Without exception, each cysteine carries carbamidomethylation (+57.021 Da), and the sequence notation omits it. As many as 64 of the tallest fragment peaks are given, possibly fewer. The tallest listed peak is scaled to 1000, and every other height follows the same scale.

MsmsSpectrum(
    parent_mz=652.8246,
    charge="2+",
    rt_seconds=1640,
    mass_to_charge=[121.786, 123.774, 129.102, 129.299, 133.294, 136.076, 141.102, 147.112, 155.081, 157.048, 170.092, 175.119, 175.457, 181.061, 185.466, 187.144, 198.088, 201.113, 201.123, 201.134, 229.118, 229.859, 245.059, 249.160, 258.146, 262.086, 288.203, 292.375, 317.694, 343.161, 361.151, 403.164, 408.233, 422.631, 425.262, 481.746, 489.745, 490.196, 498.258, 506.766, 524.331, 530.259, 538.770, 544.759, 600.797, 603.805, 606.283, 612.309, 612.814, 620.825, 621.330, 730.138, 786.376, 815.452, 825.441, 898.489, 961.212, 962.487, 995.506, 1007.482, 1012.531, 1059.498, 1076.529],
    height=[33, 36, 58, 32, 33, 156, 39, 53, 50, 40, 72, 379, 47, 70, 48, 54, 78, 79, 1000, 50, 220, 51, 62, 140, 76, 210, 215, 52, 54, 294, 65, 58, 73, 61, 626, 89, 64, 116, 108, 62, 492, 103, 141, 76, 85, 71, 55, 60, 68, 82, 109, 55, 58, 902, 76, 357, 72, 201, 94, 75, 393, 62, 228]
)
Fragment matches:
201.123,a2
815.452,y6
425.262,y3
524.331,y4
1012.531,y8-CH4SO
175.119,y1
898.489,y7-CH4SO
343.161,b3
1076.529,y8
229.118,b2
288.203,y2
262.086,NM(ox) internal
962.487,y7
136.076,imm. Y
538.770,y8 2+
490.196,b4
621.330,prec-CH4SO 2+ M+1
530.259,y8-NH3 2+
481.746,y7 2+
620.825,prec-CH4SO 2+
408.233,y6 2+
1059.498,y8-NH3
506.766,y8-CH4SO 2+
Best match: DINM(ox)YQVHIR [99%]
Modified residues: oxidation on M4 | Elemental formula: C56H89N17O17S | Error: +0.3 ppm | Cleavages seen: 7 of 9 | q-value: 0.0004 | Protein match: Candidate alpha glycosidase Glycoside hydrolase family 13 (Fjoh_1208, A5FKN4) | Position in protein: 47-56 | Taxon: Flavobacterium johnsoniae | Order not shown by the fragments: D1-I2, Y5-Q6

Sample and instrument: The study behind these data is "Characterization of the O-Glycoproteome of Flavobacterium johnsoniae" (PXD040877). organism=Flavobacterium johnsoniae UW101. Experimental condition: strain: UW101; extract: SDS-PAGE gel bands, trypsin digest. Enzyme used for proteolysis: trypsin. The mass spectrometer used for acquisition was Orbitrap Fusion Lumos.